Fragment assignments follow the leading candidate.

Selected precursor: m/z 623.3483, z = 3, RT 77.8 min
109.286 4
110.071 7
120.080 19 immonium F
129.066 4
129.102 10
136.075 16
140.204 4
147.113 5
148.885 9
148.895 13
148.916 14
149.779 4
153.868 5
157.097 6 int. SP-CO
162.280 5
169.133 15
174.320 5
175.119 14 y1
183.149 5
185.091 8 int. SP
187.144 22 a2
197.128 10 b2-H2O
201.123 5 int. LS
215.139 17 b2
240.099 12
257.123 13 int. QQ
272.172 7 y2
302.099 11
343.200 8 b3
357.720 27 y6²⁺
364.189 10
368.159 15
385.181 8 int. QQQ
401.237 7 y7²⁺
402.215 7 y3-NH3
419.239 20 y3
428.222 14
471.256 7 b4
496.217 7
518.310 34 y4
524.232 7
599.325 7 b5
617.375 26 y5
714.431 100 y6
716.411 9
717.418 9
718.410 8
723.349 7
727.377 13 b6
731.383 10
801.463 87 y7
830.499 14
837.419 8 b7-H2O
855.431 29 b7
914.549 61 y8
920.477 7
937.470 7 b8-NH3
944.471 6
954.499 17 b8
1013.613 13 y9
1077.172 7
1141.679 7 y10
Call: TLQQQQQVLSPVVFPR
Estimated confidence: 0.90
Mods: none
Calculated monoisotopic mass: 1867.0316 Da
Precursor mass error: -4.6 ppm
Backbone bonds with an ion: 14 of 15
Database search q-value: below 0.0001
Source protein: Regulator of chromosome condensation (RCC1) repeat-containing protein (TGME49_310290, S8ES19)
Location: 614-629
Species: Toxoplasma gondii

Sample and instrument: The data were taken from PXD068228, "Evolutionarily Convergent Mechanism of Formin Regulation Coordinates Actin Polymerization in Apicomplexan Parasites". Species of origin: Toxoplasma gondii ME49. Proteolytic enzyme: trypsin. The instrument used was Orbitrap Eclipse.